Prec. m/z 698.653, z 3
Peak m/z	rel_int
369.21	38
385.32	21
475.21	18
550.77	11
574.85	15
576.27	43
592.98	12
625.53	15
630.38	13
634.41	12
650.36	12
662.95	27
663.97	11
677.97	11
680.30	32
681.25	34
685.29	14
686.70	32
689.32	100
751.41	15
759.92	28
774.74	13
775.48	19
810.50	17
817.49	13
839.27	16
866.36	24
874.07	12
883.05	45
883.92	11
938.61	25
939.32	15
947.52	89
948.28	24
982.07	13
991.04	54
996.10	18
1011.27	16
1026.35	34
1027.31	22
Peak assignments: 475.21 y5, 576.27 y6 +T, 689.32 y7 +L, 817.49 y8 +Q, 774.74 y14++, 883.05 y16++ +SE, 947.52 y17++ +E, 991.04 y18++ +S, 759.92 b13++, 810.50 b14++ +T, 630.38 b11-H2O++, 839.27 y15++ or b15++
Candidates, best first:
  LSESESDHC[Carbamidomethyl]MTQLTGTLGK [0.99]
Modified residues: carbamidomethylation on C9 | Theoretical neutral mass: 2092.9405 Da | Explained intensity: 45% | Protein: Uncharacterized protein (A0A8W8HQ94) | Location: 143-161 | Neutral mass: 2092.937 Da

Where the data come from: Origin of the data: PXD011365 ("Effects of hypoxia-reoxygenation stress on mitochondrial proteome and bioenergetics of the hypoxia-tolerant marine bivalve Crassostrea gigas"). Sample organism: Magallana gigas. Experimental condition: material: gill mitochondria; extract: phosphoprotein-enriched mitochondrial proteins. Protease: trypsin. Expect fragment mass errors of up to 0.5 m/z.